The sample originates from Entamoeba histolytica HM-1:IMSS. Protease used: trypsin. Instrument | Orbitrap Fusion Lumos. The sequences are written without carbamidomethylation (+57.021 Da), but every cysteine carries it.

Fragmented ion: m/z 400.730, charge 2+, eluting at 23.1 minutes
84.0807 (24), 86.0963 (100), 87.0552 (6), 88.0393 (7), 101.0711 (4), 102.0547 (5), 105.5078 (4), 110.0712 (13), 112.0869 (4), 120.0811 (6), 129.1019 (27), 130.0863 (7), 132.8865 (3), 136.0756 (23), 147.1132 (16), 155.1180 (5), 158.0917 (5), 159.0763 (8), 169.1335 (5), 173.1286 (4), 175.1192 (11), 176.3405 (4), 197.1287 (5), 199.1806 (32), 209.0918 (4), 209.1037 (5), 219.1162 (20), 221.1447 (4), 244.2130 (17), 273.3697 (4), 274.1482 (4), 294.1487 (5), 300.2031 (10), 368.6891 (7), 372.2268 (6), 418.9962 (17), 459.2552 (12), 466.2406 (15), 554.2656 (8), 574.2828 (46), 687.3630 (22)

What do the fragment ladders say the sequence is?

In neutral form, the 2+ precursor at m/z 400.730 has a mass of 799.445 Da.

From the C-terminus, the y series, with water plus one proton (19.018) as its origin:
y1 147.1132: +128.0954 = K
y? 372.2268: +225.1136 = perhaps P + Q (order unknown)
y? 459.2552: +87.0284 = S
y? 574.2828: +115.0276 = D
y? 687.3630: +113.0802 = L/I
Gap between the last y ion and the whole peptide (MH+): 113.09 = L/I

That gives LLDS[225.1136]K; these steps do not settle the rest. Mass does not tell L from I, so L stands for either.

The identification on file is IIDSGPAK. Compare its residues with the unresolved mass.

- GPA: calculated 225.111, observed 225.1136
Total: 799.444 Da calculated, 799.445 Da from the precursor.

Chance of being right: 99%
Ions assigned: imm L/I (86.0963); y6 (574.2828); a2 (199.1806); y1-H2O (129.1019); imm K-NH3 (84.0807); y7 (687.3630); y1 (147.1132); y5 (459.2552); y1-NH3 (130.0863); imm D (88.0393); y4 (372.2268)